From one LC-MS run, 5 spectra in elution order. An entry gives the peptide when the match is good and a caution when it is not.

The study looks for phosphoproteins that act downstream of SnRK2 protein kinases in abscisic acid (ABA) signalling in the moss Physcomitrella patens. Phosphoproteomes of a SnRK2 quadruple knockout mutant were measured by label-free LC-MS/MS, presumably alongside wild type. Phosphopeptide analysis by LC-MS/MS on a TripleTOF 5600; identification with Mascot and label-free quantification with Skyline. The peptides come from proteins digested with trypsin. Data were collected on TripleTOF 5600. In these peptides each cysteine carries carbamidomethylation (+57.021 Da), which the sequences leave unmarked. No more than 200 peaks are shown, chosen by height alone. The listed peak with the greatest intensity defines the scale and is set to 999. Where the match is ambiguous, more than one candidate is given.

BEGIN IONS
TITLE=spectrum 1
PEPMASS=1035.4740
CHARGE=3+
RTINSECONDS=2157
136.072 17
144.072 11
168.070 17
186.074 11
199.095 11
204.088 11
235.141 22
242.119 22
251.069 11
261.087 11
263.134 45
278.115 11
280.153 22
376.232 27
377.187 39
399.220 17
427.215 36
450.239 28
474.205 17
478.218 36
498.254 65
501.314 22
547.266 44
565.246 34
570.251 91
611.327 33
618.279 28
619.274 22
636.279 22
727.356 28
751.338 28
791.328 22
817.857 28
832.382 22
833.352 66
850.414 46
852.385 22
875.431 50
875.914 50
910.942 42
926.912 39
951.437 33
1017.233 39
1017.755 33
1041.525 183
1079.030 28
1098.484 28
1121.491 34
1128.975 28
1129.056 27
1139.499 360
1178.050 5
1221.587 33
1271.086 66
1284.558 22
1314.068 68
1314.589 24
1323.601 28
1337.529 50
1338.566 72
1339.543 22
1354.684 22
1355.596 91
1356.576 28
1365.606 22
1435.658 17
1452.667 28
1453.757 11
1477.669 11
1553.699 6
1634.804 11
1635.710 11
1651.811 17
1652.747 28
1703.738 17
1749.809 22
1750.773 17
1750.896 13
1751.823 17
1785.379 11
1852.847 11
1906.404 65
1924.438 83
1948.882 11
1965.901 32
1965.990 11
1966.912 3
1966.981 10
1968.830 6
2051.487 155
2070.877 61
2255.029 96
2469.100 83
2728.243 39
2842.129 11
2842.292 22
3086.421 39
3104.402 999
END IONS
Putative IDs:
1) VYNTSADVTM(+15.99)DAAPTVEAIPSTDAS(+79.97)PEKK [favoured]
2) VYNTSADVTM(+15.99)DAAPTVEAIPST(+79.97)DASPEKK [outside chance]
Ion assignments (first sequence): a_2 (235.141) | internal YN (278.115) | b_3 (377.187) | y_8^2+ (478.218) | y_4 (501.314) | y_10^2+ (570.251) | b_6-H2O (618.279) | b_6-NH3 (619.274) | b_7 (751.338) | b_8-H2O (832.382) | b_8-NH3 (833.352) | b_8 (850.414) | y_16^2+ (875.431) | y_17^2+ (910.942) | b_9 (951.437) | y_10-H3PO4 (1041.525) | y_21-H3PO4^2+ (1079.030) | b_10 (1098.484) | y_10-H2O (1121.491) | y_10 (1139.499) | y_24-H3PO4^2+ (1221.587) | b_12 (1284.558) | y_25^2+ (1314.068) | y_12 (1323.601) | b_13-NH3 (1338.566) | y_13-H3PO4 (1354.684) | b_13 (1355.596) | y_13-NH3 (1435.658) | y_13 (1452.667) | y_14-H3PO4 (1453.757) | b_15 (1553.699) | y_15-H2O (1634.804) | b_16-NH3 (1635.710) | b_16 (1652.747) | y_16 (1749.809) | b_18 (1852.847) | b_19-NH3 (1948.882) | b_19 (1965.901) | b_19 isotope (1966.912) | y_21 (2255.029) | y_23 (2469.100) | y_26 (2728.243) | y_27 (2842.292) | prec (3104.402)

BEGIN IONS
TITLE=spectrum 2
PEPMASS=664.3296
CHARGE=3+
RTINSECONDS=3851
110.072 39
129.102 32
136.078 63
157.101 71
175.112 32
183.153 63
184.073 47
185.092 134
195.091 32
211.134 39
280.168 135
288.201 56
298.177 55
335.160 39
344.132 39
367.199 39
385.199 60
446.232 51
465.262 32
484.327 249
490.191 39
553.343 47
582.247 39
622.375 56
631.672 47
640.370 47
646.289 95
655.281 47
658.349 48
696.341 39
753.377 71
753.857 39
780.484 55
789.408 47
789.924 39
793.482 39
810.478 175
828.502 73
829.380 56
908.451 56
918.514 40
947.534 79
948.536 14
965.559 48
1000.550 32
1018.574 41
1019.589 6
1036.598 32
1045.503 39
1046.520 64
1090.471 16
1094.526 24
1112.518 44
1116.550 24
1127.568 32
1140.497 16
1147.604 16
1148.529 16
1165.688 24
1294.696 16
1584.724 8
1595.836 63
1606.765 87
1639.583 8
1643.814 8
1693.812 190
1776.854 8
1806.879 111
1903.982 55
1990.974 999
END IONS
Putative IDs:
1) SPLSTGGQFAHGLSS(+79.97)PVLR [probable]
Ion assignments: imm. H (110.072) | b_2 (185.092) | b_3-H2O (280.168) | y_2 (288.201) | b_3 (298.177) | b_4-H2O (367.199) | b_4 (385.199) | y_4 (484.327) | y_5-H3PO4 (553.343) | prec-H3PO4^3+ (631.672) | y_6-H3PO4 (640.370) | y_12^2+ (696.341) | y_14^2+ (753.377) | b_16-H3PO4^2+ (753.857) | y_8-H3PO4 (810.478) | y_8 (908.451) | y_9-H3PO4 (947.534) | y_9-H3PO4 isotope (948.536) | y_10-H3PO4 (1018.574) | y_9 (1045.503) | y_10 (1116.550) | y_16-H3PO4 (1595.836) | y_15 (1606.765) | y_16 (1693.812) | y_17 (1806.879) | prec (1990.974)

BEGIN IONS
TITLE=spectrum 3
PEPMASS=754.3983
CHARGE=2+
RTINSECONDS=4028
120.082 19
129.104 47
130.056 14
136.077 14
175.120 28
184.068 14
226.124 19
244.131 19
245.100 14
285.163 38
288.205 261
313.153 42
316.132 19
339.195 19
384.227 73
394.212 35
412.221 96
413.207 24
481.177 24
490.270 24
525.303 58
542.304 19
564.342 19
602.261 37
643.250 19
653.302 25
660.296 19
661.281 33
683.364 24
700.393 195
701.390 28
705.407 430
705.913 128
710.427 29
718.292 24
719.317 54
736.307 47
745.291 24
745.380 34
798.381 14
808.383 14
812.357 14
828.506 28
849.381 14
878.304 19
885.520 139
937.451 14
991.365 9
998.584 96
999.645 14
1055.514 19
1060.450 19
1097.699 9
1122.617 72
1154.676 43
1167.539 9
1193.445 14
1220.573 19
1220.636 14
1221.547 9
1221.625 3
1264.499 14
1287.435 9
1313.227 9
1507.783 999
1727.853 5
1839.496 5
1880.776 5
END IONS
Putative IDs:
1) S(+79.97)VSGVLGKPLSDIR [probable]
2) SVS(+79.97)GVLGKPLSDIR [outside chance]
Ion assignments (first sequence): y_1 (175.120) | internal VSG (244.131) | y_2 (288.205) | b_4-H3PO4 (313.153) | b_5-H3PO4 (412.221) | y_4 (490.270) | b_6-H3PO4 (525.303) | y_6-NH3 (683.364) | y_6 (700.393) | y_6 isotope (701.390) | prec-H3PO4^2+ (705.407) | prec-H3PO4^2+ isotope (705.913) | b_8-H3PO4 (710.427) | prec-H2O^2+ (745.380) | b_8 (808.383) | y_7 (828.506) | y_8 (885.520) | y_9 (998.584) | b_12-H3PO4 (1122.617) | y_11 (1154.676) | b_12 (1220.573) | prec (1507.783)

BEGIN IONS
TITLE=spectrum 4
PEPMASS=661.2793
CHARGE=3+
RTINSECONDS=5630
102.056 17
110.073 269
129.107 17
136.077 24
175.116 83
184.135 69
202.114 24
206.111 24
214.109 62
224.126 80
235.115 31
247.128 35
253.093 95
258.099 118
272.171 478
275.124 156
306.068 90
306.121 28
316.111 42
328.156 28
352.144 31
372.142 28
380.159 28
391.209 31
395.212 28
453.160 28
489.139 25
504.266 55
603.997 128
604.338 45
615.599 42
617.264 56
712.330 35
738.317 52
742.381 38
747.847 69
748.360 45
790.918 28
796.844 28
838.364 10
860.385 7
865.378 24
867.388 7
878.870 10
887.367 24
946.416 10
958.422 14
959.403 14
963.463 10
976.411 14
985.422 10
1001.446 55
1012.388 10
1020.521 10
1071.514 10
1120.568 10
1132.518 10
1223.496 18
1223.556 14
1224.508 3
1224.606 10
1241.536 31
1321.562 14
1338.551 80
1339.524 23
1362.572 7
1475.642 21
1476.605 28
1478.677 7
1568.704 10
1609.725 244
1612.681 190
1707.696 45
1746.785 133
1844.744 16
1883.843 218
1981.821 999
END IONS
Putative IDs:
1) HHDAEYINDREYS(+79.97)PR [secure]
Ion assignments: imm. H (110.073) | imm. Y (136.077) | y_1 (175.116) | a_2 (247.128) | internal HD (253.093) | y_2 (272.171) | b_2 (275.124) | internal DAE (316.111) | b_3-H2O (372.142) | y_4-H3PO4 (504.266) | b_10-H2O^2+ (617.264) | y_11-H3PO4^2+ (712.330) | y_12-H3PO4^2+ (747.847) | y_12^2+ (796.844) | y_6 (887.367) | b_11-H2O (1362.572) | y_13-H3PO4 (1609.725) | b_13-H3PO4 (1612.681) | y_13 (1707.696) | y_14-H3PO4 (1746.785) | y_14 (1844.744) | prec (1981.821)

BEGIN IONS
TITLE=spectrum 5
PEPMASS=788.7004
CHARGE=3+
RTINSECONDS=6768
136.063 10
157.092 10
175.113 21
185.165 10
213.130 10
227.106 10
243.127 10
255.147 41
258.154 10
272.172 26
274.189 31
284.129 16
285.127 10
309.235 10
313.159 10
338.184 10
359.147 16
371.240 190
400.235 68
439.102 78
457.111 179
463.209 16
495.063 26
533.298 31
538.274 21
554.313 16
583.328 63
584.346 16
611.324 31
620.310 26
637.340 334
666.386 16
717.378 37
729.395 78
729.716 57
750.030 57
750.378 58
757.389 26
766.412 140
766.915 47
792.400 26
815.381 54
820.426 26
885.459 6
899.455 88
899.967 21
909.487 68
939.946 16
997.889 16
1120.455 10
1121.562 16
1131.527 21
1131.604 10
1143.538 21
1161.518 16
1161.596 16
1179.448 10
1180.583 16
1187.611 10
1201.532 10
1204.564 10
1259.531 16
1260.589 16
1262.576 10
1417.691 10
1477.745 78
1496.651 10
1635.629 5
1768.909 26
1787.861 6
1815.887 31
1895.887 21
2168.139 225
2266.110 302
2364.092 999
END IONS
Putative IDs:
1) VGSRPGT(+79.97)PGGVSS(+79.97)RPQTPDVPR [uncertain]
2) VGSRPGT(+79.97)PGGVS(+79.97)SRPQTPDVPR [outside chance]
Ion assignments (first sequence): y_2-NH3 (255.147) | y_2 (272.172) | y_3 (371.240) | b_4 (400.235) | y_9^2+ (533.298) | b_6 (554.313) | y_5 (583.328) | y_11-H3PO4^2+ (611.324) | b_7-H3PO4 (637.340) | y_15-H3PO4^2+ (766.412) | y_15-H3PO4^2+ isotope (766.915) | y_15^2+ (815.381) | y_8 (909.487) | b_13-H3PO4 (1201.532) | b_19-H3PO4 (1895.887) | prec (2364.092)